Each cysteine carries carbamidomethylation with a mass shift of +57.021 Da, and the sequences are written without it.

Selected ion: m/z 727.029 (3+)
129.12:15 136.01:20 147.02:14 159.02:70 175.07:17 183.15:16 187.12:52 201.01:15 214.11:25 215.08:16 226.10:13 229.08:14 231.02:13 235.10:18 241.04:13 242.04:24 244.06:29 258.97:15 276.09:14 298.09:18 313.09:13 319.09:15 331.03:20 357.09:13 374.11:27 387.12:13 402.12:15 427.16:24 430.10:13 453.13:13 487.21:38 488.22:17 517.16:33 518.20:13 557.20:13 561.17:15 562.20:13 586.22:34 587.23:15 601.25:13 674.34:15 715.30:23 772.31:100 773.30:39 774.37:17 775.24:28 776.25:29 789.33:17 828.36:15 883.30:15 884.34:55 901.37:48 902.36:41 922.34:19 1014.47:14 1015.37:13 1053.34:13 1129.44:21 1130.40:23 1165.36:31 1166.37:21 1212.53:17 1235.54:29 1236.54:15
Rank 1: KM(ox)IQEEFQDLEGEVLQAR (99%)
PTMs: oxidation on M2
Chemical formula: C93H151N25O33S
Theoretical neutral mass: 2178.0627 Da
Share of listed intensity explained: 44%
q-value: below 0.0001
Source protein: Transcription termination/antitermination protein NusA (nusA, Q10XM1)
Protein positions: 142-159
Organism: Trichodesmium erythraeum
Precursor neutral mass: 2178.065 Da
Fragment matches:
129.12 15 unknown
136.01 20 unknown
147.02 14 unknown
159.02 70 unknown
175.07 17 y1+
183.15 16 unknown
187.12 52 unknown
201.01 15 unknown
214.11 25 unknown
215.08 16 unknown
226.10 13 unknown
229.08 14 unknown
231.02 13 unknown
235.10 18 unknown
241.04 13 unknown
242.04 24 unknown
244.06 29 y4++
258.97 15 b2-NH3+ or b4++
276.09 14 b2+
298.09 18 unknown
313.09 13 unknown
319.09 15 unknown
331.03 20 unknown
357.09 13 y3-NH3+
374.11 27 y3+
387.12 13 unknown
402.12 15 unknown
427.16 24 unknown
430.10 13 unknown
453.13 13 unknown
487.21 38 y4+
488.22 17 unknown
517.16 33 b4+
518.20 13 b4+ 13C
557.20 13 unknown
561.17 15 unknown
562.20 13 unknown
586.22 34 y5+
587.23 15 y5+ 13C
601.25 13 unknown
674.34 15 unknown
715.30 23 y6+
772.31 100 y7+
773.30 39 y7+ 13C
774.37 17 unknown
775.24 28 b6+
776.25 29 unknown
789.33 17 unknown
828.36 15 unknown
883.30 15 unknown
884.34 55 y8-NH3+
901.37 48 y8+
902.36 41 unknown
922.34 19 b7+
1014.47 14 y9+
1015.37 13 unknown
1053.34 13 unknown
1129.44 21 y10+
1130.40 23 unknown
1165.36 31 b9+
1166.37 21 b9+ 13C
1212.53 17 unknown
1235.54 29 unknown
1236.54 15 unknown

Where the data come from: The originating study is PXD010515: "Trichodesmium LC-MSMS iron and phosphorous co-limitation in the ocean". Origin (species): Trichodesmium erythraeum IMS101. Sample conditions: strain: IMS101. Digestion of the proteins employed trypsin. Spectra from Orbitrap Fusion. Fragment tolerance: 0.5 m/z.